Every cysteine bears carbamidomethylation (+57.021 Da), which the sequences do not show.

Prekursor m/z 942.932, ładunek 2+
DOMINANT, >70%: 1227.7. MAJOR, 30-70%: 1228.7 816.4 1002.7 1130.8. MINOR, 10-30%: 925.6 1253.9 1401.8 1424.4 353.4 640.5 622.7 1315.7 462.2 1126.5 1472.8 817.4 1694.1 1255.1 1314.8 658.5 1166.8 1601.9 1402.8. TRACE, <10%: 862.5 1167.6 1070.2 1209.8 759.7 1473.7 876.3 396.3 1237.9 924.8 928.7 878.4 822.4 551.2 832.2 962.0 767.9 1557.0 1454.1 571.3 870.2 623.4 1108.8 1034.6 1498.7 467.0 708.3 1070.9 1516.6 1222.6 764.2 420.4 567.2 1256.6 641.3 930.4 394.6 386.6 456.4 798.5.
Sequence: [Delta:H(2)C(2)]-KEEASSPGAGEGPAEEGTR
Probability: 85%
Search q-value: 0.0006 | Protein's organism: Homo sapiens | Neutral mass: 1883.849 Da | Stretches of unproven order: K1-E2, G8-A9, G10-E11, P13-E15, E16-R19
Peaks accounted for:
1227.7: y13
1228.7: y13 isotope
816.4: y8
1002.7: y10
1130.8: y12
1401.8: y15
640.5: b6-H2O
462.2: y4
1126.5: b12
1472.8: y16
817.4: y8 isotope
1694.1: b18-NH3
1314.8: y14
658.5: b6
1601.9: y17
1402.8: y15 isotope
1209.8: y13-H2O
759.7: y7
1473.7: y16 isotope
396.3: b3-NH3
571.3: b5
1108.8: b12-H2O
456.4: a4
798.5: y8-H2O

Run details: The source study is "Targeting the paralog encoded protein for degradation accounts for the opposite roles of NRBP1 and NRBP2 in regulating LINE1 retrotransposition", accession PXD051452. organism=Homo sapiens. CHAPS lysis, anti-NRBP1/2 or IgG immunoprecipitation on Protein G Dynabeads, 4–12% Bis-Tris gel, in-gel trypsin digestion; nanoLC C18 on LTQ Orbitrap XL (TOP5) or Orbitrap Elite (TOP25), data-dependent acquisition. Recorded for this sample: strain: MCF-7; material: cells; extract: immunoprecipitate, in-gel trypsin digest. Protein cleavage by trypsin. Fragment m/z values are accurate only to about 0.5.